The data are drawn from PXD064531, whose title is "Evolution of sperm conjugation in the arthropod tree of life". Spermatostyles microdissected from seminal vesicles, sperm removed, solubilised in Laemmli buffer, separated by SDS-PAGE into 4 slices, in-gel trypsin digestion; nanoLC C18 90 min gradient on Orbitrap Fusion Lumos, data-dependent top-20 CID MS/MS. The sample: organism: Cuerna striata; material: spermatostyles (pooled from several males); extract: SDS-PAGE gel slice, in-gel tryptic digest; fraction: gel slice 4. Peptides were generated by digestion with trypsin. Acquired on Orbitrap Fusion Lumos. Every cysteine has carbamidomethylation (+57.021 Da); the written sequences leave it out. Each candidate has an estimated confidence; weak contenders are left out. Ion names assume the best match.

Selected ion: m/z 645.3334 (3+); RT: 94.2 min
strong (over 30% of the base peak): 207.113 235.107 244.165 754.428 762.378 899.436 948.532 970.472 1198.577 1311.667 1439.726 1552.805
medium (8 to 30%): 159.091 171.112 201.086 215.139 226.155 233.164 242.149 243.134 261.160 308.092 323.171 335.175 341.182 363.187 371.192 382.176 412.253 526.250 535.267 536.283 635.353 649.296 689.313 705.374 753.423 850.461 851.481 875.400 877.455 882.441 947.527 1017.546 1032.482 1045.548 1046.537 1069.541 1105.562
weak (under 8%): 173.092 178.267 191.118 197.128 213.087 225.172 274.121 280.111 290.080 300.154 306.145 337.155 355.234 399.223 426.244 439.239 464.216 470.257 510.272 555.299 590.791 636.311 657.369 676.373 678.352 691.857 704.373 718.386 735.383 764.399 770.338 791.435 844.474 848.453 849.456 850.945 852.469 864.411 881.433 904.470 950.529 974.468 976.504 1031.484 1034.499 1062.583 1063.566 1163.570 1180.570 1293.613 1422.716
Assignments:
int LG 171.112
a2 207.113
int LE-CO 215.139
int FL-CO 233.164
b2 235.107
int LGA 242.149
int LE 243.134
int FL 261.160
int EVA 300.154
y3 335.175
int LGAL 355.234
int GALE 371.192
b3 382.176
y4 464.216
y11-H2O^2 590.791
y6 649.296
y13^2 691.857
b7-H2O 718.386
y7 762.378
y17-NH3^2 877.455
y8-H2O 881.433
y8 899.436
y9 970.472
b10-H2O 1017.546
y10 1069.541
y11-H2O 1180.570
y11 1198.577
y12 1311.667
y14 1439.726
y15 1552.805
Match: YAFLGALEVAHLNAEGMK
P(correct): 99%
Calculated mass: 1932.9768 Da | Precursor error: +0.8 ppm | Bonds covered: 13 of 17 | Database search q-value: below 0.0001 | Source protein: 3-hydroxyacyl-CoA dehydrogenase NAD binding domain-containing protein (g.22256, A0A1B6EMD7) | Observed mass: 1932.978 Da | Order taken from the database: Y1-A2, N13-A14, G16-K18
Apparently also in the isolation window: AESAAEGATLGVWYYTDK (3+), giving b2 201.086, y3 363.187, y4 526.250, y5 689.313, y8 1031.484